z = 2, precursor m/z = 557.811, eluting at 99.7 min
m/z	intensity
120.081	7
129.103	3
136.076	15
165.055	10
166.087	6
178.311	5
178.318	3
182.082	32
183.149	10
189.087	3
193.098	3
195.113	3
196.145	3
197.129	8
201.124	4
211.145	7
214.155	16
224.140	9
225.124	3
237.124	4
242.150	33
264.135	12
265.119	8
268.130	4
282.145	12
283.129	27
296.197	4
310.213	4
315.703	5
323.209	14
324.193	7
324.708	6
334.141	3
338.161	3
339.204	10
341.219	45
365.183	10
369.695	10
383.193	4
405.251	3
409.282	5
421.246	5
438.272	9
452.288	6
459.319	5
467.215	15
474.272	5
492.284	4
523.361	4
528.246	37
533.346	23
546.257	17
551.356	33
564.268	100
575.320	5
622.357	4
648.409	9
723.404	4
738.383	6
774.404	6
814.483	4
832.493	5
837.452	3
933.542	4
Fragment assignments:
182.082  y1 +Y
283.129  y2 +T
467.215  y4 +PS
564.268  y5 +P
774.404  y7 +PL
242.150  b2 +QL
341.219  b3 +V
438.272  b4 +P
551.356  b5 +L
648.409  b6 +P
832.493  b8 +PS
933.542  b9 +T
265.119  y2-H2O
546.257  y5-H2O
224.140  b2-H2O
225.124  b2-NH3
323.209  b3-H2O
324.193  b3-NH3
421.246  b4-NH3
533.346  b5-H2O
814.483  b8-H2O
214.155  a2
523.361  a5
183.149  int PL-CO
189.087  int ST
195.113  int PP
197.129  int VP
211.145  int PL
264.135  int PPS-H2O
282.145  int PPS
310.213  int LVP
383.193  int PPST
405.251  int PLPP
492.284  int PLPPS
136.076  imm(Y)
Top hit: QLVPLPPSTY
Estimated probability: 0.99
Matched intensity: 74%
Bond coverage: 7 of 9
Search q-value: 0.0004
Source protein: Alpha-2-HS-glycoprotein (AHSG, P02765)
Neutral mass: 1113.607 Da
Peptide ends: one end was not made by the enzyme
Order not fixed by the main ion series: Q1-L2, P7-S8

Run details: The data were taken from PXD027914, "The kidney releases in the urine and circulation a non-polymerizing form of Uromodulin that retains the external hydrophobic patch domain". Derived from Homo sapiens. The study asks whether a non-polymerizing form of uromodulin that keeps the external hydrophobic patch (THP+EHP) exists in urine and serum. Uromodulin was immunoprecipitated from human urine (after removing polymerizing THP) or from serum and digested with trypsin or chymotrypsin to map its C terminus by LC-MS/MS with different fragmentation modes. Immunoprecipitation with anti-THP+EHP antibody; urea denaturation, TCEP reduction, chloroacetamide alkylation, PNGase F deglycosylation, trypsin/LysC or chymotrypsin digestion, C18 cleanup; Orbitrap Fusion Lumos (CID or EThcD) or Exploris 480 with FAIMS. Protease for the digest: chymotrypsin. Fragmentation technique: HCD.